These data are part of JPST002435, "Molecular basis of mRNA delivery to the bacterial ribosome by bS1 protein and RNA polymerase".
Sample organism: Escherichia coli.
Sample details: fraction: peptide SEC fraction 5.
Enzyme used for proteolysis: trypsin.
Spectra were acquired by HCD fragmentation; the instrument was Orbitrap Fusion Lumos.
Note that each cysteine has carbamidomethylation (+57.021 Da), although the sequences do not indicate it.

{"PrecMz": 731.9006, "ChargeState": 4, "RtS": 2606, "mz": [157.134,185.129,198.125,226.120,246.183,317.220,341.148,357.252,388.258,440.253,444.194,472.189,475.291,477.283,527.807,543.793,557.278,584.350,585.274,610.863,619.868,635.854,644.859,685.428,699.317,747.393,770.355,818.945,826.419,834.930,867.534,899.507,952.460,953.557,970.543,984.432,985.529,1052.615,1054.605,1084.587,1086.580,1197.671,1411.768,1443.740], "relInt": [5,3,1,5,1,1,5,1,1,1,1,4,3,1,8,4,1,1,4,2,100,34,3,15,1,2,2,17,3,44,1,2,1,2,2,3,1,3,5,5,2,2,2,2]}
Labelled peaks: 635.854 [y13++] | 157.134 [a2] | 543.793 [y11++] | 185.129 [b2] | 1086.580 [y11] | 985.529 [y10]
First choice: LANQVIVALNIAAM[+15.9949]SEALTLATKAGVNPD (less likely, 35%) / another sequence or form (more likely than not, 65%)